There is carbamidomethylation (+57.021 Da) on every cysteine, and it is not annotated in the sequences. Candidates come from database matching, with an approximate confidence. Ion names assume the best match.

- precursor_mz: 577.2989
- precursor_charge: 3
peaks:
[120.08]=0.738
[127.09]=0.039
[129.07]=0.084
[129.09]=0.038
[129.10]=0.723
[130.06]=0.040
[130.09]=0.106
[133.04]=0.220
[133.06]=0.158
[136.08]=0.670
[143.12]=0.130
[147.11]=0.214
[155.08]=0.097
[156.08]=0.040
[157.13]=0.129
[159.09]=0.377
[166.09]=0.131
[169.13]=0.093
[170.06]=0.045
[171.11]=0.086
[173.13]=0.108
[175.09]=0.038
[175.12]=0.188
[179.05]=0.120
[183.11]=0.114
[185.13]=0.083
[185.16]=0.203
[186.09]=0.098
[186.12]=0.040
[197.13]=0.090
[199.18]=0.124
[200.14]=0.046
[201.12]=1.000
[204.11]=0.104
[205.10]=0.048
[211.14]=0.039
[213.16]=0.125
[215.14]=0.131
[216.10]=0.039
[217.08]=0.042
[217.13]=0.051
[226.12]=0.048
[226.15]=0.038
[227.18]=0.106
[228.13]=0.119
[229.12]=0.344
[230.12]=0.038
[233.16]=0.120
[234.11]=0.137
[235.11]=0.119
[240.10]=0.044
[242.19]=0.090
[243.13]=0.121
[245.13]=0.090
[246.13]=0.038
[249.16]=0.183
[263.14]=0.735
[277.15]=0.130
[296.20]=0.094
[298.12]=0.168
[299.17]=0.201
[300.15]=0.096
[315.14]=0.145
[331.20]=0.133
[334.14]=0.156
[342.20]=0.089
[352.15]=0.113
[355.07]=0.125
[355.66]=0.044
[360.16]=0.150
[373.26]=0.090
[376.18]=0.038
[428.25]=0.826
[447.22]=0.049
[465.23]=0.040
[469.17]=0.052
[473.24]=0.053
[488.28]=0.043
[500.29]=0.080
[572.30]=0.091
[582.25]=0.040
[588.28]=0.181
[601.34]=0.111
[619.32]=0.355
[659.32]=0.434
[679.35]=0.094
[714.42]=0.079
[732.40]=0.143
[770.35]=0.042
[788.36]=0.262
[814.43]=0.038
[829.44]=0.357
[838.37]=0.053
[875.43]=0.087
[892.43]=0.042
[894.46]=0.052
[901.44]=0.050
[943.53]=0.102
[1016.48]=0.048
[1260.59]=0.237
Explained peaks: y1+ at 147.11, y3+ at 331.20, y4+ at 428.25, y5+ at 588.28, y6+ at 659.32, y7+ at 788.36, y8+ at 901.44, y9+ at 1016.48, y11+ at 1260.59, b2+ at 229.12, b3+ at 342.20, b6+ at 714.42, b7+ at 829.44, y1-H2O+ at 129.10, y1-NH3+ at 130.09, y7-H2O+ at 770.35, a2+ at 201.12, PFD internal at 360.16, PFDL internal at 473.24, immonium F at 120.08, immonium C(cam) at 133.04
First choice: DILKPFDLEACPPSK (0.99)
Mods: only the fixed ones
Calculated monoisotopic mass: 1728.8757 Da
Intensity explained: 41%
Cleavages seen: 11 of 14
From protein: WGR domain-containing protein (NEMVEDRAFT_v1g248572, A7T240)
Taxon: Nematostella vectensis
Measured neutral mass: 1728.875 Da
Residues whose order the peaks leave open: D1-I2, P5-F6, P13-S14

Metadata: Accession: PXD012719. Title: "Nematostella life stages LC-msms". The sample was prepared from Nematostella vectensis. Protease used: trypsin. Acquisition was done on Q Exactive. Where isotope peaks gave a fragment's charge, it was converted to its singly charged m/z.